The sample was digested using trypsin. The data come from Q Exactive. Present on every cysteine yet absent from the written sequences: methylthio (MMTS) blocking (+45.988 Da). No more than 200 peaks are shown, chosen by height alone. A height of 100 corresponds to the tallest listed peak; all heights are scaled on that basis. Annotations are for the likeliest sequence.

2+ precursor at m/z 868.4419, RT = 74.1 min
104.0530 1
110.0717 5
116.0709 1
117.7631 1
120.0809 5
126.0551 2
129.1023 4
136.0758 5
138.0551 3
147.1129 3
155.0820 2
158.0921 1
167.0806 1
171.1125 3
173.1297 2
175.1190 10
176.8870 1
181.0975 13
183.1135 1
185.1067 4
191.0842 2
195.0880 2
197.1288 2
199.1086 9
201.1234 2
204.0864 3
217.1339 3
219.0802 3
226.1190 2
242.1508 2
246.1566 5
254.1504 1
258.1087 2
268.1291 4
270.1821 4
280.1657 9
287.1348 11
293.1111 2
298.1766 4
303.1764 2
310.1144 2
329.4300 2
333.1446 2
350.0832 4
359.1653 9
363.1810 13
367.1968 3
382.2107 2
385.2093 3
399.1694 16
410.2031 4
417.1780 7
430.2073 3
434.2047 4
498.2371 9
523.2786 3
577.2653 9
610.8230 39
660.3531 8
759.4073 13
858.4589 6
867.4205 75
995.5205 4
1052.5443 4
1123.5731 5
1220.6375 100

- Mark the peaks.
  - 175.1190: y1 +R
- 303.1764: y3 +AG
- 858.4589: y8
- 995.5205: y9 +H
- 1052.5443: y10 +G
- 1123.5731: y11 +A
- 1220.6375: y12 +P
- 610.8230: y12++
- 660.3531: y13++ +V
- 759.4073: y15++ +PT
- 219.0802: b2 +MS
- 417.1780: b4 +PT
- 158.0921: y1-NH3
- 399.1694: b4-H2O
- 498.2371: b5-H2O
- 191.0842: a2
- 171.1125: internal PT-CO
- 173.1297: internal TV-CO
- 181.0975: internal PT-H2O
- 183.1135: internal TV-H2O
- 195.0880: internal GH
- 197.1288: internal VP
- 199.1086: internal PT
- 201.1234: internal TV
- 226.1190: internal PAG
- 242.1508: internal IAG
- 280.1657: internal PTV-H2O
- 298.1766: internal PTV
- 385.2093: internal SPTV
- 104.0530: immonium M
- 110.0717: immonium H

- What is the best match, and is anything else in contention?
  MSPTVPAGHEALEIAGR 99%

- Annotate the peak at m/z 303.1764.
  For m/z 303.1764, the assignment is y3: the last 3 residues (AGR), charge 1+.

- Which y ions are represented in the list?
  y1, y3, y8, y9, y10, y11, y12, y13 and y15.

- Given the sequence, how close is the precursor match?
  Error in ppm: -1.8 (calculated m/z 868.4434).

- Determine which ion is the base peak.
  Ion: y12. m/z: 1220.6375. Corresponds to the last 12 residues (PAGHEALEIAGR), charge 1+.